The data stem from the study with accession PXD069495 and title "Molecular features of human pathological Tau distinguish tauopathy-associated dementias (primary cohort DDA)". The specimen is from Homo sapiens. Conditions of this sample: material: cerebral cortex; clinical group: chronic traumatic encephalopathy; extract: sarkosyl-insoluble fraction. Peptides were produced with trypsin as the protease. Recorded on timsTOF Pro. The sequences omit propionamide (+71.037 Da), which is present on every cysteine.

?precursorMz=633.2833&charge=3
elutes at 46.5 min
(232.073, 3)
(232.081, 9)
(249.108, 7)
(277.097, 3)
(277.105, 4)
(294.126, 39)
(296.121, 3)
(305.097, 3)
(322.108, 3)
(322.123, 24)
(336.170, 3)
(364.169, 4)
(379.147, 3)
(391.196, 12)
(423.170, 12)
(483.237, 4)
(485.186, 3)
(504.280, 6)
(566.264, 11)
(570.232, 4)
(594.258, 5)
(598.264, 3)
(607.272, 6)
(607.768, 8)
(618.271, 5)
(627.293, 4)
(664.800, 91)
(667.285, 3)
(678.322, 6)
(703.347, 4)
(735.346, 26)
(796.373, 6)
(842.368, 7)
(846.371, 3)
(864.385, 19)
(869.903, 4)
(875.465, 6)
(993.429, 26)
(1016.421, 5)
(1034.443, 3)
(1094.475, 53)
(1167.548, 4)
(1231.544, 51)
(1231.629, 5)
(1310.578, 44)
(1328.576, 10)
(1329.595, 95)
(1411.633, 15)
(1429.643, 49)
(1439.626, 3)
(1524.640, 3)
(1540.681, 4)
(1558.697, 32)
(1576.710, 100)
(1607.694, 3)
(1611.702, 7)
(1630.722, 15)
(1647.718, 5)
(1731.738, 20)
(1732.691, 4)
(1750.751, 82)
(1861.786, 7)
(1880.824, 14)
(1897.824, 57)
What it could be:
#1 FCFTPHTEEGCLSER	secure
Modified residues: only the fixed ones | Calculated monoisotopic mass: 1896.8135 Da | Precursor mass error: +7.7 ppm | Explained intensity: 73% | Bonds covered: 12 of 14 | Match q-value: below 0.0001 | Protein's organism: Homo sapiens | Neutral mass: 1896.828 Da | Residues the ladder does not order: S13-R15
Peak assignments:
(232.073, 3) = int(GC)
(232.081, 9) = ?
(249.108, 7) = ?
(277.097, 3) = ?
(277.105, 4) = ?
(294.126, 39) = a2
(296.121, 3) = ?
(305.097, 3) = ?
(322.108, 3) = ?
(322.123, 24) = b2
(336.170, 3) = ?
(364.169, 4) = ?
(379.147, 3) = ?
(391.196, 12) = y3
(423.170, 12) = int(CFT)
(483.237, 4) = int(FTPH)
(485.186, 3) = ?
(504.280, 6) = y4
(566.264, 11) = ?
(570.232, 4) = b4
(594.258, 5) = ?
(598.264, 3) = ?
(607.272, 6) = y10-H2O++
(607.768, 8) = y10-NH3++
(618.271, 5) = ?
(627.293, 4) = ?
(664.800, 91) = y11++
(667.285, 3) = b5
(678.322, 6) = y5
(703.347, 4) = ?
(735.346, 26) = y6
(796.373, 6) = ?
(842.368, 7) = ?
(846.371, 3) = y7-H2O
(864.385, 19) = y7
(869.903, 4) = ?
(875.465, 6) = ?
(993.429, 26) = y8
(1016.421, 5) = b8-H2O
(1034.443, 3) = b8
(1094.475, 53) = y9
(1167.548, 4) = ?
(1231.544, 51) = y10
(1231.629, 5) = ?
(1310.578, 44) = y11-H2O
(1328.576, 10) = y11
(1329.595, 95) = ?
(1411.633, 15) = y12-H2O
(1429.643, 49) = y12
(1439.626, 3) = ?
(1524.640, 3) = ?
(1540.681, 4) = ?
(1558.697, 32) = y13-H2O
(1576.710, 100) = y13
(1607.694, 3) = ?
(1611.702, 7) = ?
(1630.722, 15) = ?
(1647.718, 5) = ?
(1731.738, 20) = ?
(1732.691, 4) = ?
(1750.751, 82) = y14
(1861.786, 7) = ?
(1880.824, 14) = ?
(1897.824, 57) = parent